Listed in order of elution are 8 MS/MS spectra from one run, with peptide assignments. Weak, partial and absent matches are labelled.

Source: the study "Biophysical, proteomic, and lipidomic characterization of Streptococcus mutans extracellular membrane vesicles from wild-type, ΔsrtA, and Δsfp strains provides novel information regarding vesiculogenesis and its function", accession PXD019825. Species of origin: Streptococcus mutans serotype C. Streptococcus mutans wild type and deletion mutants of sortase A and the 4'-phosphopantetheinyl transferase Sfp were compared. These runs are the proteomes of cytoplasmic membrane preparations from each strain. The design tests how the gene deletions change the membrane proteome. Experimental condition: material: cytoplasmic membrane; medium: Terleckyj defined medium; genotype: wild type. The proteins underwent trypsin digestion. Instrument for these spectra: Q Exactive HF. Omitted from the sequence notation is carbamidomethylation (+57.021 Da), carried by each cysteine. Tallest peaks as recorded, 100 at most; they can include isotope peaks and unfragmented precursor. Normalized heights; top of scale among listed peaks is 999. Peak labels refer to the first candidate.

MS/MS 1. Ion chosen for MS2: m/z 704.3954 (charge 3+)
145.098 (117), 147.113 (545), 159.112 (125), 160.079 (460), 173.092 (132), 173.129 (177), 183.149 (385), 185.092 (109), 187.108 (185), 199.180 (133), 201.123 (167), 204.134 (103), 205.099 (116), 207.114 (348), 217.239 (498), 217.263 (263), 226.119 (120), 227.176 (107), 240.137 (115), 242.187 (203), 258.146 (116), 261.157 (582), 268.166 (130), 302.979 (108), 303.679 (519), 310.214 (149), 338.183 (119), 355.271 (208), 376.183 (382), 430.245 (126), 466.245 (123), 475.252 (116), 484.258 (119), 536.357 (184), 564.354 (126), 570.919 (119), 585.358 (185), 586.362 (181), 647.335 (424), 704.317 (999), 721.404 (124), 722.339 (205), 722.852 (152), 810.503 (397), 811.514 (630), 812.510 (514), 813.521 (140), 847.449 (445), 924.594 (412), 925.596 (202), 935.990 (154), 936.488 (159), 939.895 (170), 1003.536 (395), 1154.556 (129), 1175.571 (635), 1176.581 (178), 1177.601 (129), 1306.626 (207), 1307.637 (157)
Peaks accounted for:
147.113 → y1
187.108 → y2-17
204.134 → y2
242.187 → b2
261.157 → y3
338.183 → int TVH
355.271 → b3
376.183 → y4
475.252 → y5
647.335 → y7
847.449 → y9
1003.536 → y11
Matches:
  LKLITVHMGNGVSLTAVDGGK at M+1, 55%
  LKLITVHMGN[+0.9840]GVSLTAVDGGK, 45%

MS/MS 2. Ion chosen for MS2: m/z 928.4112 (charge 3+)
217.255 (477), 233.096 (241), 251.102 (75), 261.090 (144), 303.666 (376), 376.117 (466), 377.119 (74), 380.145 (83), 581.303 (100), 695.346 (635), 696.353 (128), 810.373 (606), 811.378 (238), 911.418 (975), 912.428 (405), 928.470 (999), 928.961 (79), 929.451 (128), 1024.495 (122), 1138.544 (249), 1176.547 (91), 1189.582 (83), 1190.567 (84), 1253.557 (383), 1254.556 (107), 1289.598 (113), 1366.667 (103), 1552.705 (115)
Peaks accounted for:
233.096 → a2
261.090 → b2
376.117 → b3
377.119 → b3 iso1
380.145 → int DYT
581.303 → y5
695.346 → y6
696.353 → y6 iso1
810.373 → y7
811.378 → y7 iso1
911.418 → y8
912.428 → y8 iso1
1024.495 → y9
1138.544 → y10
1366.667 → y12
1552.705 → y14
Matches:
  MEDYTGQDYKDAIDNLTN[+0.9840]NYGVSR, 85%
Order not fixed by the main ion series: M1-E2, Y4-K10, D11-A12, I13-D14, Y20-R24

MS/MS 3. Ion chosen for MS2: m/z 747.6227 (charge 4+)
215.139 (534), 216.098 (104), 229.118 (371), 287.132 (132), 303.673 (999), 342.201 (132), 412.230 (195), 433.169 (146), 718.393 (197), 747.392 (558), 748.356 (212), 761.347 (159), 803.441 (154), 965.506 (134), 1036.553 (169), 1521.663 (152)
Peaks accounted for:
215.139 → b2
287.132 → int SQA
412.230 → y3
718.393 → y13^2
803.441 → y15^2
Matches:
  TIADYTTASNNNDGISQALAHFGVIHQK at M+1, 55%

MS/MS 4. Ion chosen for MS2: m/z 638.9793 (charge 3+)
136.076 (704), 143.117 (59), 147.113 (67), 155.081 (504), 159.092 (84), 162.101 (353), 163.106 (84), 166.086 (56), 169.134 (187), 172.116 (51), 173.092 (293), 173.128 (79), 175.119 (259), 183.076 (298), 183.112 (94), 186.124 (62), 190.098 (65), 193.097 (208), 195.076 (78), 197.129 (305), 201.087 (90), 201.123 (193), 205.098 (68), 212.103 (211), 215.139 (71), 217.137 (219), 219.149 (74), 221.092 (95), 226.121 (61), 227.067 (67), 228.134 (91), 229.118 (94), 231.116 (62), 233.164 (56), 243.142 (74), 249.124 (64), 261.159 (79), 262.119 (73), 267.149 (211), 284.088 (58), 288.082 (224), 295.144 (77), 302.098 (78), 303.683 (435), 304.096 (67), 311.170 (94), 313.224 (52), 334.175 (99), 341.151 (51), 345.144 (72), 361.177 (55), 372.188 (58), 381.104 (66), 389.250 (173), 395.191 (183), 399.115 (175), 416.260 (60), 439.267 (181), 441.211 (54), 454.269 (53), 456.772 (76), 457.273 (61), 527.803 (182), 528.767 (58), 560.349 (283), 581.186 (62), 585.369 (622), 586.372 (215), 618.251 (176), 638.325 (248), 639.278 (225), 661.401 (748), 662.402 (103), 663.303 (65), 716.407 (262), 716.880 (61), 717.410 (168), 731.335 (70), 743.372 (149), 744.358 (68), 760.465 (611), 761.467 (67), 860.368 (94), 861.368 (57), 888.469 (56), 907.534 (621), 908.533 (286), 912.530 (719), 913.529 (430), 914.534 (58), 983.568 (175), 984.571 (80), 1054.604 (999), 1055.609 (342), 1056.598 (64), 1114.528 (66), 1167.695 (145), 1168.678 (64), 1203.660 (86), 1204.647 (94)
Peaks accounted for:
173.092 → a2
175.119 → y1
183.076 → b2-18
201.087 → b2
284.088 → int EDG-18
288.082 → int DGD
302.098 → int EDG
304.096 → int GDM
454.269 → y8^2
527.803 → y9^2
560.349 → y5
661.401 → y6
662.402 → y6 iso1
760.465 → y7
761.467 → y7 iso1
907.534 → y8
908.533 → y8 iso1
1054.604 → y9
1055.609 → y9 iso1
1167.695 → y10
Matches:
  EAEDGDMIFFVTGSLKR, 99%
Termini: one end was not made by the enzyme
Order not fixed by the main ion series: E1-A2, E3-M7, G13-K16

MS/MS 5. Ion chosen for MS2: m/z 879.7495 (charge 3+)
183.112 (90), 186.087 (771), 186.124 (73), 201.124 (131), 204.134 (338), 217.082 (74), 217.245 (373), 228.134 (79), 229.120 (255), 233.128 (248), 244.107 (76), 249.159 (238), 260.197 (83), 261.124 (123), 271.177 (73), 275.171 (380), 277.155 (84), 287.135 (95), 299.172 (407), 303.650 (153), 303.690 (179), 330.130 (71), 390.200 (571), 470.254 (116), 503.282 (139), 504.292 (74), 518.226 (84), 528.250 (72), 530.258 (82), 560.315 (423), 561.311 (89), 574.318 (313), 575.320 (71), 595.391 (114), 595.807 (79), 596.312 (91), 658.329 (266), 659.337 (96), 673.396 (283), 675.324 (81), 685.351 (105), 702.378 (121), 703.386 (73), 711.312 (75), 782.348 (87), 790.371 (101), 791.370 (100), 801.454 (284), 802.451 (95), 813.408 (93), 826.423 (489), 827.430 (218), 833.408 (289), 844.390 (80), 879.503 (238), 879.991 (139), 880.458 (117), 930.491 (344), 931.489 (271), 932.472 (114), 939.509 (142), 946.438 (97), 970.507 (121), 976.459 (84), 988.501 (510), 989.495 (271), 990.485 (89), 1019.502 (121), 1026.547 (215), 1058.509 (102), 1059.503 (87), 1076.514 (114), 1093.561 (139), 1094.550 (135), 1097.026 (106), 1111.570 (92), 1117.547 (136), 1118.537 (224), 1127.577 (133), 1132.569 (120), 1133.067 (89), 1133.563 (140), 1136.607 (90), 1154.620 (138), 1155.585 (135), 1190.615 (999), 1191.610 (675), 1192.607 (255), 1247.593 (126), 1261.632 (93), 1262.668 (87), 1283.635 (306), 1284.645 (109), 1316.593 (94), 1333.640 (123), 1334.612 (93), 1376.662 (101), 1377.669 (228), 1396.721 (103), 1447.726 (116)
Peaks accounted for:
186.087 → b2
186.124 → y2-18
204.134 → y2
271.177 → a3
275.171 → y3
287.135 → int GTQ
299.172 → b3
330.130 → int DVD
390.200 → y4
503.282 → y5
530.258 → b5-17
574.318 → y6
575.320 → y6 iso1
685.351 → y7-17
702.378 → y7
703.386 → y7 iso1
813.408 → y8-17
844.390 → b8-17
976.459 → b9
988.501 → y10
1117.547 → y11
1316.593 → y13-17
Matches:
  ANLFTGWADVDLSEEGTQQAIDAGK at M+1, 35%
  ANLFTGWADVDLSEEGTQ[+0.9840]QAIDAGK, 25%

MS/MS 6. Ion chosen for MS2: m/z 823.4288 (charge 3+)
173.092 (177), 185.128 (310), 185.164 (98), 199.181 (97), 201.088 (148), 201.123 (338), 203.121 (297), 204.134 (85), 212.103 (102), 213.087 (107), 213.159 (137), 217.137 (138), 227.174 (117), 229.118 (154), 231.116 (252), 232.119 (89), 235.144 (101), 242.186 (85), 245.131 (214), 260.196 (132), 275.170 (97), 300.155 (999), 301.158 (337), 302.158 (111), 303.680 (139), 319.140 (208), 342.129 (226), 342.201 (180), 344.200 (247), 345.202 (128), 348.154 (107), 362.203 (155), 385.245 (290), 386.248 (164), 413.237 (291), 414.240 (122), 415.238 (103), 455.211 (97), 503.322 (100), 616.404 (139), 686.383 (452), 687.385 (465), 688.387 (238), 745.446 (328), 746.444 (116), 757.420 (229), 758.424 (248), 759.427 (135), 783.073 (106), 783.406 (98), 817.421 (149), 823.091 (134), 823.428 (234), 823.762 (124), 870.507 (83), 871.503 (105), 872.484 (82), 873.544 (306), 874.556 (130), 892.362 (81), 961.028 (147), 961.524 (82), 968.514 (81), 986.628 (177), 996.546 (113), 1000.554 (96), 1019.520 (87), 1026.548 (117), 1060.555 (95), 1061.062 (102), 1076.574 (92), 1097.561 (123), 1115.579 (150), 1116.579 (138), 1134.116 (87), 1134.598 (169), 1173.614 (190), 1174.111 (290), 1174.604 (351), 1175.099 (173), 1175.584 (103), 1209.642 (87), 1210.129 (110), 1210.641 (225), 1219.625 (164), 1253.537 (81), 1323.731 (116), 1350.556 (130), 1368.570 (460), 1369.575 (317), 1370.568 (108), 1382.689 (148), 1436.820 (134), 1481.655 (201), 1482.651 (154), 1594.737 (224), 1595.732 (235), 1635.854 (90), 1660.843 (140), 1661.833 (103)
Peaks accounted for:
173.092 → a2
201.088 → b2
242.186 → y2-18
260.196 → y2
342.201 → int DIL
348.154 → b3
503.322 → y5
616.404 → y6
745.446 → y7
746.444 → y7 iso1
817.421 → prec-17^3
823.091 → prec^3
823.428 → prec^3 iso1
823.762 → prec^3 iso2
873.544 → y8
986.628 → y9
1060.555 → y18^2
1061.062 → y18^2 iso1
1134.116 → y19^2
1253.537 → b10
1350.556 → b11-18
1368.570 → b11
1369.575 → b11 iso1
1370.568 → b11 iso2
1481.655 → b12
1482.651 → b12 iso1
1594.737 → b13
1595.732 → b13 iso1
Matches:
  EAFEAYRQEEDILKEIAATLK at M+1, 99%
Order not fixed by the main ion series: E1-A2, E4-E10, A17-T19, L20-K21

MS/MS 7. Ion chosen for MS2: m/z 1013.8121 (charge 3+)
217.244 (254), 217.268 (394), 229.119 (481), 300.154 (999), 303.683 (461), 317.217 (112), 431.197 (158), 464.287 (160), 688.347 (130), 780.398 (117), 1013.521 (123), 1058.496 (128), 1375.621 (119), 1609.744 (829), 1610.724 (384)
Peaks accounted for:
229.119 → b2
300.154 → b3
317.217 → y3
431.197 → b4
464.287 → y4
780.398 → y7
1058.496 → y9
1375.621 → y12
1609.744 → y14
Matches:
  DIAMVFQNYALYPHMSVYDNMAFGLK at M+1, 80%
  DIAMVFQN[+0.9840]YALYPHMSVYDNMAFGLK, 5%

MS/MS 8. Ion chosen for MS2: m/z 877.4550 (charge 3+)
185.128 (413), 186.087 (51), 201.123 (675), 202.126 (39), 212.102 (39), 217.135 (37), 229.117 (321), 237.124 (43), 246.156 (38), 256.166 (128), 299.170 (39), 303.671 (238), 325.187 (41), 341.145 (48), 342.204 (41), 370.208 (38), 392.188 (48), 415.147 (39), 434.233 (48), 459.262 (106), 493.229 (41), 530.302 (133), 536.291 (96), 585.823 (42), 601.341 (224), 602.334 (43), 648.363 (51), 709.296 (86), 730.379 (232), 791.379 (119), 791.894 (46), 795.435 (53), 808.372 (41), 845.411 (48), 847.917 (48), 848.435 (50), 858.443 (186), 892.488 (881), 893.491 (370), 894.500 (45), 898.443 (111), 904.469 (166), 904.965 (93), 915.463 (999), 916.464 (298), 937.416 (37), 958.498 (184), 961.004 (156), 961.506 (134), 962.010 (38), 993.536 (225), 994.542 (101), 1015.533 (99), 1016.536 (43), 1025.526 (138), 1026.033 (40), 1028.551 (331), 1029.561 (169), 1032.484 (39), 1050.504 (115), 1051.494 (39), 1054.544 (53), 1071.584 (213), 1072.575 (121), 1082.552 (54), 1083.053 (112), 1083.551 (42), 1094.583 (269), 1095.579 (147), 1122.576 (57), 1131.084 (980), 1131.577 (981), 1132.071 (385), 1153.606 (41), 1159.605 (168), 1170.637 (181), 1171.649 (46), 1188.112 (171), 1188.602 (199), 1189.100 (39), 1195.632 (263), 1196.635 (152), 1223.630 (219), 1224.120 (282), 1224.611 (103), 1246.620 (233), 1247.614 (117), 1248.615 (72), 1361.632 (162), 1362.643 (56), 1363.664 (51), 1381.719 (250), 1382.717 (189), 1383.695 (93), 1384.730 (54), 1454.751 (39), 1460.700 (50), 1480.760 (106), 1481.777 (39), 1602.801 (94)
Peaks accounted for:
185.128 → b2
186.087 → int AN
212.102 → int NP
246.156 → y2
256.166 → b3
299.170 → int LAN
370.208 → b4
459.262 → y4
530.302 → y5
601.341 → y6
730.379 → y7
845.411 → b8
858.443 → y8
898.443 → y9-17
915.463 → y9
916.464 → y9 iso1
958.498 → b9
1025.526 → y19^2
1026.033 → y19^2 iso1
1028.551 → y10
1029.561 → y10 iso1
1054.544 → b10-17
1071.584 → b10
1082.552 → y20^2
1083.053 → y20^2 iso1
1083.551 → y20^2 iso2
1122.576 → y21-17^2
1131.084 → y21^2
1131.577 → y21^2 iso1
1132.071 → y21^2 iso2
1153.606 → b11-17
1159.605 → y11
1170.637 → b11
1171.649 → b11 iso1
1188.112 → y22^2
1223.630 → y23^2
1246.620 → y12
1247.614 → y12 iso1
1248.615 → y12 iso2
1361.632 → y13
1362.643 → y13 iso1
1384.730 → b13
1454.751 → b14-17
1460.700 → y14
1602.801 → b15
Matches:
  ALANPNEILLVVDSMIGQEAANVAR, carrying a sodium ion in place of a proton (+21.982 Da) at an undetermined site, 90%